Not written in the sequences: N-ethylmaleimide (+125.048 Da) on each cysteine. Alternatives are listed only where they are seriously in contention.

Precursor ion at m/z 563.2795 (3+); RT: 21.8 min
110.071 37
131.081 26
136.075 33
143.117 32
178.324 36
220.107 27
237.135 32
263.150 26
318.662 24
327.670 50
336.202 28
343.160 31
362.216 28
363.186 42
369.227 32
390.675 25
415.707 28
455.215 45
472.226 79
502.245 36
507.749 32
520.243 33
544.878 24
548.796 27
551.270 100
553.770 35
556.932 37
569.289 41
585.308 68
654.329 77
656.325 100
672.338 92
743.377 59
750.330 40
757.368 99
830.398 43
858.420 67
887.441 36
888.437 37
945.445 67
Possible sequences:
#1 RNGGSISASTTSASYTK | almost certain
Modifications: none | Elemental formula: C68H114N22O28 | Monoisotopic mass: 1686.8173 Da | Error: -0.4 ppm | Intensity explained: 59% | Backbone bonds with an ion: 8 of 16 | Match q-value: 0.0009 | Measured neutral mass: 1686.817 Da
What each peak is: 569.29 y(5), 656.33 y(6), 757.37 y(7), 858.42 y(8), 945.45 y(9), 472.23 b(5), 585.31 b(6), 672.34 b(7), 743.38 b(8), 830.40 b(9), 415.71 b(9) 2+, 654.33 b(7)-H2O, 327.67 b(7)-H2O 2+, 363.19 b(8)-H2O 2+, 507.75 b(11)-H2O 2+, 551.27 b(12)-H2O 2+, 136.08 imm Y

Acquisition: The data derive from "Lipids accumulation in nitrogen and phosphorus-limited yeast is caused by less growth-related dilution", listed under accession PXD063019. The study covers Yarrowia lipolytica and Rhodotorula toruloides. Conditions of this sample: strain: IFO0880; material: cells; method: label-free data-dependent acquisition, Orbitrap Fusion Lumos. The digesting enzyme was trypsin. Fragmented using HCD.